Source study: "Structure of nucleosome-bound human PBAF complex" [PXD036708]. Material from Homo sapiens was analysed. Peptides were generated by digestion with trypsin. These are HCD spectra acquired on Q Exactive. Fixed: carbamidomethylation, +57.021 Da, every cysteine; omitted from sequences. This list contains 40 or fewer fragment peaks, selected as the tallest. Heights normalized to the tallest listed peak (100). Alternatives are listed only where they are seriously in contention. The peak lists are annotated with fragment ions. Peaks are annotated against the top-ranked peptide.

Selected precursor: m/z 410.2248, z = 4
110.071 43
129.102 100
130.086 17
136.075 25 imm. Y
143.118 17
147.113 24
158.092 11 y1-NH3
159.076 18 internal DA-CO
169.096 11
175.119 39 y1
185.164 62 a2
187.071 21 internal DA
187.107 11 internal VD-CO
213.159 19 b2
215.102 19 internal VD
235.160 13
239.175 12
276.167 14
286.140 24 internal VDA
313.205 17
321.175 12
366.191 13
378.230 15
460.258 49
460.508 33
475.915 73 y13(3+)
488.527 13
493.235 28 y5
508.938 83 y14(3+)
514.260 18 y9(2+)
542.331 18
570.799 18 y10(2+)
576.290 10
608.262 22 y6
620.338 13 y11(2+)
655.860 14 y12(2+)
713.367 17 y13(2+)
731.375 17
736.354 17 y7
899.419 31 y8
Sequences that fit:
1. IVDAVIKYKDSSSGR - near certain, 99%
Mods: none; Chemical formula: C71H120N20O24; Precursor error: -5.1 ppm; Backbone bonds with an ion: 11 of 14; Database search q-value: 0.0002; Protein match: SWI/SNF-related matrix-associated actin-dependent regulator of chromatin subfamily A member 4 (SMARCA4, P51532); Taxon: Homo sapiens; Measured neutral mass: 1636.870 Da